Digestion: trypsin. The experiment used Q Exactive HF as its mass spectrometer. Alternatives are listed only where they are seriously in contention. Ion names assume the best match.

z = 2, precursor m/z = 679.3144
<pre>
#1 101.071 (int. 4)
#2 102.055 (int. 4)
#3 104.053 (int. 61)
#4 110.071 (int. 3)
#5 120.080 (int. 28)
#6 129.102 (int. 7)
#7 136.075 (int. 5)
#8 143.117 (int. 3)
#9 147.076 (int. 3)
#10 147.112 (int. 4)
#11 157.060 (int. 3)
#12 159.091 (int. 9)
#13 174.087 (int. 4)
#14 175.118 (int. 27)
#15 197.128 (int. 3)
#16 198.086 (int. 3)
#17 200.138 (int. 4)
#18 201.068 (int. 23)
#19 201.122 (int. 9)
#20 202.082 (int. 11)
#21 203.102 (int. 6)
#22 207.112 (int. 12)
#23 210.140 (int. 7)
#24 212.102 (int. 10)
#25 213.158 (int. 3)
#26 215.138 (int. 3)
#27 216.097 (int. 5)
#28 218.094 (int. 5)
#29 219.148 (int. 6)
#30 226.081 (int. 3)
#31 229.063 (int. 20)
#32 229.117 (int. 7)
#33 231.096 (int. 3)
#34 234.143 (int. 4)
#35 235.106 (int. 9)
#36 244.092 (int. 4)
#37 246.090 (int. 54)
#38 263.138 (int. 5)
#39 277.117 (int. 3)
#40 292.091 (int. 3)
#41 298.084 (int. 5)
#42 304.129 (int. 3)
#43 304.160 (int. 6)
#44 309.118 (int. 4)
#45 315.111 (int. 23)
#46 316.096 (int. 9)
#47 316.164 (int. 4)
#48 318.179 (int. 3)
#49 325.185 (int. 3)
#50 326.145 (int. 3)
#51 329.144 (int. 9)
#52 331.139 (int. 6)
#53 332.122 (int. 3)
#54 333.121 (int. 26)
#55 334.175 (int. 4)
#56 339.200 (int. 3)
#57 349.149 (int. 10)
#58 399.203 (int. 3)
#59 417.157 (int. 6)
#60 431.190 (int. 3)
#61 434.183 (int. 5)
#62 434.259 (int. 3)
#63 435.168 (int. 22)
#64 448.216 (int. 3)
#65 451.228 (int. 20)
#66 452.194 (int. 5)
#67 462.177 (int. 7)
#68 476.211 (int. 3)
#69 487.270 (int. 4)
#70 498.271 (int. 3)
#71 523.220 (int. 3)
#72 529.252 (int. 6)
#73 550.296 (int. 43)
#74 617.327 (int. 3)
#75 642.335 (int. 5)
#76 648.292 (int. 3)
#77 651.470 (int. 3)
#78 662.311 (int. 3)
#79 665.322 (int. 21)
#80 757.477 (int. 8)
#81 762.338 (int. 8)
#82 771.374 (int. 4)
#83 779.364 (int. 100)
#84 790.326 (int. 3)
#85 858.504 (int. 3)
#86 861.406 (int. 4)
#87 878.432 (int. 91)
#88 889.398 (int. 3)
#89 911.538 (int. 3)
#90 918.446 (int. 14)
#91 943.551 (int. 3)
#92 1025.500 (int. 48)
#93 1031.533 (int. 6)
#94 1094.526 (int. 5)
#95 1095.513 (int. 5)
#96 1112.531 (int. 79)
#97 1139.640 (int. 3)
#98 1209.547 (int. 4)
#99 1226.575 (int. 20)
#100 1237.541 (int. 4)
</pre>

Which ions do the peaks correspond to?
175.118 y1 +R, 304.160 y2 +E, 451.228 y3 +F, 550.296 y4 +V, 665.322 y5 +D, 779.364 y6 +N, 878.432 y7 +V, 1025.500 y8 +F, 1112.531 y9 +S, 1226.575 y10 +N, 246.090 b2 +MN, 333.121 b3 +S, 648.292 y5-NH3, 762.338 y6-NH3, 861.406 y7-NH3, 1094.526 y9-H2O, 1095.513 y9-NH3, 1209.547 y10-NH3, 229.063 b2-NH3, 315.111 b3-H2O, 316.096 b3-NH3, 462.177 b4-H2O, 218.094 a2, 174.087 internal NS-CO, 202.082 internal NS, 207.112 internal SF-CO, 235.106 internal SF, 277.117 internal FE, 316.164 internal SFV-H2O, 329.144 internal VND, 331.139 internal NSF-H2O, 334.175 internal SFV, 349.149 internal NSF, 448.216 internal NSFV, 476.211 internal FVND, 102.055 immonium E, 104.053 immonium M, 120.080 immonium F

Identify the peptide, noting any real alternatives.
MNSFVNDVFER
Match confidence: 99%
Lower-ranked matches: none close

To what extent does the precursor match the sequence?
Referenced to the computed m/z of 679.3139, the error is +0.7 ppm.

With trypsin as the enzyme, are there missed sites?
No, none.

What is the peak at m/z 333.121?
That peak, m/z 333.121, is b3: the first 3 residues (MNS), charge 1+.